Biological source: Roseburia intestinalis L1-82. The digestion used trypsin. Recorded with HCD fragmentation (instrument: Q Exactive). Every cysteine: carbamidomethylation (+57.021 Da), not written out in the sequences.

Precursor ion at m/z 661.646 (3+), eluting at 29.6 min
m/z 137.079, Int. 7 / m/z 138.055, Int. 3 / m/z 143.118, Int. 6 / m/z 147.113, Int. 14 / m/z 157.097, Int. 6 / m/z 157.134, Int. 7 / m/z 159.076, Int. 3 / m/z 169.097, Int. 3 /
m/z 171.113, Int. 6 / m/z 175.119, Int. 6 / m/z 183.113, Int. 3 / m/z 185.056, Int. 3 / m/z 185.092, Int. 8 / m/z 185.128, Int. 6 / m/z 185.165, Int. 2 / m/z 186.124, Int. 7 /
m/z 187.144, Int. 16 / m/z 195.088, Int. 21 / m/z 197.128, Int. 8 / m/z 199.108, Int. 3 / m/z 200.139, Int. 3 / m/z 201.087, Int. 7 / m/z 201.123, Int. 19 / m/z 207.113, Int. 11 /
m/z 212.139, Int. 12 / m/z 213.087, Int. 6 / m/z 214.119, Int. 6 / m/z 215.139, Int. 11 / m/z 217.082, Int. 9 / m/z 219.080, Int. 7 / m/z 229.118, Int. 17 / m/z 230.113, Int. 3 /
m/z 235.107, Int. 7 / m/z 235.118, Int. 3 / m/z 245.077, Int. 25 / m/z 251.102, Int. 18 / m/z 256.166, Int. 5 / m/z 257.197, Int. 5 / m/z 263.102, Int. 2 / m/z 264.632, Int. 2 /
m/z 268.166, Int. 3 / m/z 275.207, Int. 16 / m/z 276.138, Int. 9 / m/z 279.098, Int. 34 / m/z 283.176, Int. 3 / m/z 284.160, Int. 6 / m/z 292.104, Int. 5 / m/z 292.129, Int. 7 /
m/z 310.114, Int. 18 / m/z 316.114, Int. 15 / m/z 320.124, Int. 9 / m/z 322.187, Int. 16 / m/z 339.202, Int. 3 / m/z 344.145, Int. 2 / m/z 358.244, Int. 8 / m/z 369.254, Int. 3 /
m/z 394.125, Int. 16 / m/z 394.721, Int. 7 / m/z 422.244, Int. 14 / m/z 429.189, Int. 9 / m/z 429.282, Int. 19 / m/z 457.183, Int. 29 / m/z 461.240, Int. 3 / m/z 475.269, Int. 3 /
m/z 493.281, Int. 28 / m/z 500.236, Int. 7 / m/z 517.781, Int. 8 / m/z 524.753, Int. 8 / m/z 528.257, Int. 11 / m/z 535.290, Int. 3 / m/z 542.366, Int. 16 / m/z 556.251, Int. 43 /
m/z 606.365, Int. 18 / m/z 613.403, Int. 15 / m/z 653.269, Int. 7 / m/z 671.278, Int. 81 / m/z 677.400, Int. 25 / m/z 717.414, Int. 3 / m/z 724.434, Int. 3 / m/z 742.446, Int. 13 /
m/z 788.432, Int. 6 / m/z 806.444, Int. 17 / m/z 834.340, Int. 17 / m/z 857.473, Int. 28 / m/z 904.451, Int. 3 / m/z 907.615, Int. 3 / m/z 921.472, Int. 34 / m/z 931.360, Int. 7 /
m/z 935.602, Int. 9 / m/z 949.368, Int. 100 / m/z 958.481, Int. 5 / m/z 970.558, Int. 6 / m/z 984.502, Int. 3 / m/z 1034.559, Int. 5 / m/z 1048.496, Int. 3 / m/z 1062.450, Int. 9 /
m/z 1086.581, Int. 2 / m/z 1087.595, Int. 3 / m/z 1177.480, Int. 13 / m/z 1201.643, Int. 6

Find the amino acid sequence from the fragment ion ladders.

Neutral mass 1981.916 Da (precursor m/z 661.646, 3+).

y ladder as read from the C-terminus, with water plus a proton (19.018) as the base:
y1 147.113: +128.095 = K
y2 275.207: +128.094 = K
y3 422.244: +147.037 = M(+15.99)
y4 493.281: +71.037 = A
y5 606.365: +113.084 = L/I
y6 677.400: +71.035 = A
y7 806.444: +129.044 = E
y8 921.472: +115.028 = D
y9 1034.559: +113.087 = L/I
The gap from the last y ion to the whole peptide (MH+) is 948.36, which corresponds to unidentified residues

b ladder, starting at 1.007 for a proton, read from the N-terminus:
b2 195.088: +194.081 = possibly G + H
b3 310.114: +115.026 = D
b4 457.183: +147.069 = F
b5 556.251: +99.068 = V
b6 671.278: +115.027 = D
b7 834.340: +163.062 = Y
b8 949.368: +115.028 = D
b9 1062.450: +113.082 = L/I
b10 1177.480: +115.030 = D

So far the sequence reads <gap 194.081>DFVDYDLDEALAM[+15.9949]KK, with masses in place of the unread parts. Each L may be isoleucine.

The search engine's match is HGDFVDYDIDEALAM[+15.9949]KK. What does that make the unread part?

194.081 Da is HG, whose residues add up to 194.080.
Peptide mass: 1981.909 Da (calculated).

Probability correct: 0.99
Ions assigned:
mz,ion
949.368,b8
671.278,b6
556.251,b5
279.098,DY internal
921.472,y8
457.183,b4
493.281,y4
857.473,y8-CH4SO
677.400,y6
245.077,DE internal
195.088,b2
201.123,DI-CO internal
429.282,y4-CH4SO
310.114,b3
606.365,y5
251.102,DY-CO internal
229.118,DI internal
806.444,y7
834.340,b7
275.207,y2
542.366,y5-CH4SO
394.125,DYD internal
613.403,y6-CH4SO
316.114,DEA internal
422.244,y3
147.113,y1
1177.480,b10
742.446,y7-CH4SO
528.257,a5
217.082,DE-CO internal
320.124,GDF internal
1062.450,b9
276.138,M[+15.9949]K internal
429.189,a4
358.244,y3-CH4SO
517.781,y9^2
235.107,DF-CO internal
157.134,AL-CO internal
931.360,b8-H2O
394.721,y7-H2O^2
653.269,b6-H2O
219.080,AM[+15.9949] internal
201.087,EA internal
970.558,y9-CH4SO
185.128,AL internal
788.432,y7-H2O
292.104,b3-H2O
257.197,y2-H2O
256.166,ALA internal
1034.559,y9
339.202,y6^2
461.240,y8^2
475.269,y4-H2O
904.451,y8-NH3
344.145,DID internal
263.102,DF internal